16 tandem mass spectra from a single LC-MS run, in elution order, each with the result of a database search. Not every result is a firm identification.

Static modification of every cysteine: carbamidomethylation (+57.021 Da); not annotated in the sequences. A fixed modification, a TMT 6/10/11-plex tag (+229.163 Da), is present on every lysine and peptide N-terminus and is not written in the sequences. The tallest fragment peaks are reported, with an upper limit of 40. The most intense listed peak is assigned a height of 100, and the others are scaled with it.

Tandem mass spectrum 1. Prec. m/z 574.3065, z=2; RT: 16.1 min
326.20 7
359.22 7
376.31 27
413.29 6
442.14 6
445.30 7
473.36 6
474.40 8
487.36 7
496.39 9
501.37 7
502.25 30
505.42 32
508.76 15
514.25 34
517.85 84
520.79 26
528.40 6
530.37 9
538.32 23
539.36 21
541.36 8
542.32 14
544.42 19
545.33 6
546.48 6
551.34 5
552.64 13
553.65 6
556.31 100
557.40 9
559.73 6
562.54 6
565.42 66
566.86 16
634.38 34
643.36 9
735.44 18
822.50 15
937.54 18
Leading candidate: no reliable match
Measured neutral mass: 1146.598 Da

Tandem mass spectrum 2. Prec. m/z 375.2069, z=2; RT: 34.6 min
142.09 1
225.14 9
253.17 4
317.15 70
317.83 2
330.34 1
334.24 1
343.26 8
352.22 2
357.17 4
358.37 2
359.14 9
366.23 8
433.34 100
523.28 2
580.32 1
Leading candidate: unknown
Measured neutral mass: 748.399 Da

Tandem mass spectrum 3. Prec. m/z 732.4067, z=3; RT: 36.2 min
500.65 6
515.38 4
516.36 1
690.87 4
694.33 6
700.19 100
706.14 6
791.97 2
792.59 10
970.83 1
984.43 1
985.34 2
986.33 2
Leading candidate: unknown
Measured neutral mass: 2194.198 Da

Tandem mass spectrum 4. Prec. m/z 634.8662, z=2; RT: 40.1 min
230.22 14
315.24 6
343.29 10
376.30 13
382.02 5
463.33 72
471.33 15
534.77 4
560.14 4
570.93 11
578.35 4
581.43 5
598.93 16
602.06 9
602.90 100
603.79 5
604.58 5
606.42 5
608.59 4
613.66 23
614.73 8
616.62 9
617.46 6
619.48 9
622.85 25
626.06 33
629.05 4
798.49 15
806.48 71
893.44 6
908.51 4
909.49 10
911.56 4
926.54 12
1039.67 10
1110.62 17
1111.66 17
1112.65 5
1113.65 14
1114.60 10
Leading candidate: LQYGDSK (prob. 75%)
Measured neutral mass: 1267.718 Da
Fragment ions:
ion	m/z
y1	376.30
y2	463.33
y3	578.35
y5	798.49
y6	926.54
b1	343.29
b2	471.33
b5	806.48
b6	893.44
y6-H2O	908.51
y6-NH3	909.49
a1	315.24
a3	606.42
prec-H2O++	626.06

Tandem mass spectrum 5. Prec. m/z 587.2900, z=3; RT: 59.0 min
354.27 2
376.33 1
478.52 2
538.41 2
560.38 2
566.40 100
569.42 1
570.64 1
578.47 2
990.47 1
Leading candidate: no reliable match
Measured neutral mass: 1758.848 Da

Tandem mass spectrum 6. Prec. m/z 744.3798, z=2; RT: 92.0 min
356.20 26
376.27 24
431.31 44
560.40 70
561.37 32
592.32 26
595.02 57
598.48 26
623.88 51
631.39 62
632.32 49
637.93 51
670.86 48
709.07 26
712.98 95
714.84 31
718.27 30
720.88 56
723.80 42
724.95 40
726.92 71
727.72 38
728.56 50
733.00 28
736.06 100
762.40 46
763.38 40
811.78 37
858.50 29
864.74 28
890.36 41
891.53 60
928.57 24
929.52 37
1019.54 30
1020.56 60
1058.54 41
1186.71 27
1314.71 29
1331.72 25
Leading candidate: unassigned
Measured neutral mass: 1486.745 Da

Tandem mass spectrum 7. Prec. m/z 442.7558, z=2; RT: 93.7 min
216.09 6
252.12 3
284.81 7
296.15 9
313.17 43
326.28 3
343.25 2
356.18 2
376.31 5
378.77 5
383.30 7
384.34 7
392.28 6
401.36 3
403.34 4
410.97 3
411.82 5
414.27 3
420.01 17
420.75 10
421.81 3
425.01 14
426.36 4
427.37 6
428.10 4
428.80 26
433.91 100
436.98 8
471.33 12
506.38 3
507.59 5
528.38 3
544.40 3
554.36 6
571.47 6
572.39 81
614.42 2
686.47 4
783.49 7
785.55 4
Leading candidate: not identified
Measured neutral mass: 883.497 Da

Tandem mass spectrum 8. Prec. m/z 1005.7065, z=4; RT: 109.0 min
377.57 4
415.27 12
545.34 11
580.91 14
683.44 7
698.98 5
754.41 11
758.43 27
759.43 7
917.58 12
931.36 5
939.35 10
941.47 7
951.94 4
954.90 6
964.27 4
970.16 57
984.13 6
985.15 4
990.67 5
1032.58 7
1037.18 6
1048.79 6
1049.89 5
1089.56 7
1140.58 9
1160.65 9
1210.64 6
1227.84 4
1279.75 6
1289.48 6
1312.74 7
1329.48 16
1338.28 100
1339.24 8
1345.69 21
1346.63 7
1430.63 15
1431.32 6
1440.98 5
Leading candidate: unknown
Measured neutral mass: 4018.797 Da

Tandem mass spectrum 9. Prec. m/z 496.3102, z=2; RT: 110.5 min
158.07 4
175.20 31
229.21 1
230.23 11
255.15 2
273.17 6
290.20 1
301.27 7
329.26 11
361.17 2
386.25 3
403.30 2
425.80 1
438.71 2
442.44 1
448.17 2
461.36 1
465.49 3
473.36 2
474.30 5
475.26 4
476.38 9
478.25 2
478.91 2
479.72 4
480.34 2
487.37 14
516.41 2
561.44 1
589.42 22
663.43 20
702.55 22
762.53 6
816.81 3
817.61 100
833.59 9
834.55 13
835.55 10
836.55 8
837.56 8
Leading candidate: unassigned
Measured neutral mass: 990.606 Da

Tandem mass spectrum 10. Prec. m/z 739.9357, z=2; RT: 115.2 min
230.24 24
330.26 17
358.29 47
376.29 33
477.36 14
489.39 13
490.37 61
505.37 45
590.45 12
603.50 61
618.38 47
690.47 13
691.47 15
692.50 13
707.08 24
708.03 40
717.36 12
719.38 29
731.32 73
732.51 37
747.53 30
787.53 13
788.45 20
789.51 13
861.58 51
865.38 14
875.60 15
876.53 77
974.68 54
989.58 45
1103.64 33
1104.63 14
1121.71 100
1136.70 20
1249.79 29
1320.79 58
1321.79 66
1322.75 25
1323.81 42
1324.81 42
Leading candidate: QFLEEINK (prob. 98%)
Formula: C62[13C]8H113N13[15N]2O19
Measured neutral mass: 1477.857 Da
Fragment ions:
ion	m/z
y1	376.29
y2	490.37
y3	603.50
y4	732.51
y5	861.58
y6	974.68
y7	1121.71
b1	358.29
b2	505.37
b3	618.38
b4	747.53
b5	876.53
b6	989.58
b7	1103.64
a1	330.26
a2	477.36
a3	590.45
prec-H2O++	731.32

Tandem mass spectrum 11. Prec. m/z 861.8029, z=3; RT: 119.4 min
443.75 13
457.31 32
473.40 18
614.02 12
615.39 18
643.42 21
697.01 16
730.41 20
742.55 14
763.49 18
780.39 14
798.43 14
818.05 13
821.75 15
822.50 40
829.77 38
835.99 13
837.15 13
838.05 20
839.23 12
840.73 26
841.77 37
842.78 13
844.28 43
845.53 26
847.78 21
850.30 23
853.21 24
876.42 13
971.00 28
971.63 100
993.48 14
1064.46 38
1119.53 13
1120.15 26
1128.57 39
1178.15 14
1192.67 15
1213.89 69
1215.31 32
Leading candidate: VQWPATQQGMLVERPCPK (prob. 85%)
Formula: C109[13C]8H189N29[15N]2O30S2
Measured neutral mass: 2582.387 Da
Fragment ions:
ion	m/z
y2	473.40
y4	730.41
y5++	443.75
y15++	971.00
y16++	1064.46
y17++	1128.57
b2	457.31
b3	643.42
y11-H2O++	763.49
b13-H2O++	840.73

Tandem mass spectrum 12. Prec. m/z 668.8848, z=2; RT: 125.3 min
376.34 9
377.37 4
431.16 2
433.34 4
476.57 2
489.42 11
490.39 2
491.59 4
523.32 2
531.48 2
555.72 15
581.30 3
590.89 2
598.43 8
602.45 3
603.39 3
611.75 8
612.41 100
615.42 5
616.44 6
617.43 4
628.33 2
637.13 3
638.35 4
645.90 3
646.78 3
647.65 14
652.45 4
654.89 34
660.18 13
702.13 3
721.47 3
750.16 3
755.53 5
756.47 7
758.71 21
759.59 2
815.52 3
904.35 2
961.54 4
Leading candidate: unassigned
Measured neutral mass: 1335.755 Da

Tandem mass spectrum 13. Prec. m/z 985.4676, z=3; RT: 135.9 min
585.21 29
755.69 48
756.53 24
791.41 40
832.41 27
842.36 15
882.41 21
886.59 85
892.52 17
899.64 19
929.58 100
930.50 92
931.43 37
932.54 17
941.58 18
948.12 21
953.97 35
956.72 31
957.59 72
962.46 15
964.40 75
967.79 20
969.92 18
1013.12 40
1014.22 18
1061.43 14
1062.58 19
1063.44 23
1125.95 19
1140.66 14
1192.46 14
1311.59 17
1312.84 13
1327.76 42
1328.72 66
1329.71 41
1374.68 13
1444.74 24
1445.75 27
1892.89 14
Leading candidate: no reliable match
Measured neutral mass: 2953.381 Da

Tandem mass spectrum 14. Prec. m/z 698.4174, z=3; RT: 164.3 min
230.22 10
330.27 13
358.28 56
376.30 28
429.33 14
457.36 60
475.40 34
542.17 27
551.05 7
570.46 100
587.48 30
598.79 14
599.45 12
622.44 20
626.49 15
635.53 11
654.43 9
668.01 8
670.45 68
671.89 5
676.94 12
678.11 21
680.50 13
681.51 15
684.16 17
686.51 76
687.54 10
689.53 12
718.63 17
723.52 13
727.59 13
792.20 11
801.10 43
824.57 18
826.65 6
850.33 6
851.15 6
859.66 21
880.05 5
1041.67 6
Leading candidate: no reliable match
Measured neutral mass: 2092.230 Da

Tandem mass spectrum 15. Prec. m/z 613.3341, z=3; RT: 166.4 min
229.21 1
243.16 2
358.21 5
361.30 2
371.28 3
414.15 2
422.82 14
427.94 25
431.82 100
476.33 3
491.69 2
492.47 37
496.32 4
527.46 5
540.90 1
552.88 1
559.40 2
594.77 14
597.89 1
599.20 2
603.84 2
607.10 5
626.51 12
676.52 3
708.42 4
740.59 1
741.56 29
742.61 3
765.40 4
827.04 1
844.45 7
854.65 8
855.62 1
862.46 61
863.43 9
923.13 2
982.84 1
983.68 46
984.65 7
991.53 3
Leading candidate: unassigned
Measured neutral mass: 1836.980 Da

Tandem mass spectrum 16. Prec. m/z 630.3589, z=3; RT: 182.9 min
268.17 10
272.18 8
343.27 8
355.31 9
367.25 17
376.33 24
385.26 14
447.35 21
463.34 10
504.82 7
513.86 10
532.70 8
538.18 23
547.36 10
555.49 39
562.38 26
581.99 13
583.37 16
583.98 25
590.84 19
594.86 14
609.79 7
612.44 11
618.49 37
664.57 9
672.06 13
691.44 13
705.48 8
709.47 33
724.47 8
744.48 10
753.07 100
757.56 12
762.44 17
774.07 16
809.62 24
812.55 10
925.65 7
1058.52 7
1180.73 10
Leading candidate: ELNLILTTGGTGFAPR (prob. 90%)
Formula: C82[13C]4H142N21[15N]O25
Measured neutral mass: 1888.055 Da
Fragment ions:
ion	m/z
y2	272.18
y3	343.27
y5	547.36
y7	705.48
y8	762.44
y14++	709.47
b5	812.55
b6	925.65
b11++	672.06
b13++	774.07
b14++	809.62
b8-H2O++	555.49
b9-H2O++	583.98
b10-H2O++	612.44
b12-H2O++	691.44

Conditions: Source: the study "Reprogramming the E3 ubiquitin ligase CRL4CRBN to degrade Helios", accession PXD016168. Sample: Homo sapiens. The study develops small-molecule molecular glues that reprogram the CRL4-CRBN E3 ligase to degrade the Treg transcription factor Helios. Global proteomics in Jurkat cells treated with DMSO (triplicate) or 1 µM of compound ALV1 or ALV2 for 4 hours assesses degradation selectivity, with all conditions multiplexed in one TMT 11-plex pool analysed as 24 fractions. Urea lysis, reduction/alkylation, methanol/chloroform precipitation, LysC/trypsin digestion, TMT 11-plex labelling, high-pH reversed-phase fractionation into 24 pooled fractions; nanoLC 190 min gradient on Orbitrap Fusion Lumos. The sample: run type: fraction series; strain: Jurkat; material: cells; health: T-cell acute lymphoblastic leukemia cell line; time: 4 hours; tmt channels: vehicle (DMSO) x3, ALV1 1 µM, ALV2 1 µM; fraction: 24. The sample was digested using trypsin. Acquired on Orbitrap Fusion Lumos with CID. Fragment m/z values are accurate only to about 0.5.